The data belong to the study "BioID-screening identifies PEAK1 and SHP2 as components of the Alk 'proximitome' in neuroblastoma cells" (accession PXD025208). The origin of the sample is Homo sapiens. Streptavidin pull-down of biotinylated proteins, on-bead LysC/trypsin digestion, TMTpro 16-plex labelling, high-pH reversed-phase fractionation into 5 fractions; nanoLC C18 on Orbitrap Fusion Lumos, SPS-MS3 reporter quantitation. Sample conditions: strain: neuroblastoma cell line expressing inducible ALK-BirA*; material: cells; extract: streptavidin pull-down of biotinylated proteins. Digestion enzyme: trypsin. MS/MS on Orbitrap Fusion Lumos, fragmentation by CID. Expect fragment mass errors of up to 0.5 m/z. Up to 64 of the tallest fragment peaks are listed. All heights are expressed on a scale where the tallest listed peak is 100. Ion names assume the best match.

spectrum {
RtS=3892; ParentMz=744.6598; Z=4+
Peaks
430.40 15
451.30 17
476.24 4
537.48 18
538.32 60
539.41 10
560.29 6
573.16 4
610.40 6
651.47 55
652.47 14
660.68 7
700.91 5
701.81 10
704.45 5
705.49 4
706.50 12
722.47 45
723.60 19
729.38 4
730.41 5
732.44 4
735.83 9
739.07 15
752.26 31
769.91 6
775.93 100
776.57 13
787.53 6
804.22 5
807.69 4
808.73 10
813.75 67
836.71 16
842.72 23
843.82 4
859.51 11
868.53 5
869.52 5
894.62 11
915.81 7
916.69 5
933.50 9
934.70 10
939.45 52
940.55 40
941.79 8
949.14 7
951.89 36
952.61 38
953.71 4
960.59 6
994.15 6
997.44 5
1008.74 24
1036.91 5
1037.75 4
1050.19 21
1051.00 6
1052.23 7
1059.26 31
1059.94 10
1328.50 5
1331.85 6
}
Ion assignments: 430.40 = y5^2 | 451.30 = y1 | 537.48 = y7^2 | 538.32 = y2 | 539.41 = y2+i | 610.40 = b3 | 651.47 = y3 | 652.47 = y3+i | 704.45 = y4-18 | 722.47 = y4 | 723.60 = y4+i | 752.26 = b15^3 | 775.93 = b16^3 | 808.73 = b9^2 | 813.75 = b17^3 | 842.72 = b18^3 | 859.51 = y5 | 868.53 = b5 | 894.62 = b11^2 | 951.89 = b12^2 | 960.59 = y6 | 997.44 = b6 | 1008.74 = b13^2 | 1050.19 = b14-18^2 | 1059.26 = b14^2
Best match: [TMTpro]-SAFEEEGK[TMTpro]ETADITHALSK[TMTpro], probability 0.99
Monoisotopic mass: 2974.6069 Da; Share of listed intensity explained: 63%; Bond coverage: 12 of 18; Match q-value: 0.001; Protein: Rab3 GTPase-activating protein catalytic subunit (RAB3GAP1, Q15042); Species: Homo sapiens; Order not shown by the fragments: S1-F3, G7-E9, T10-A11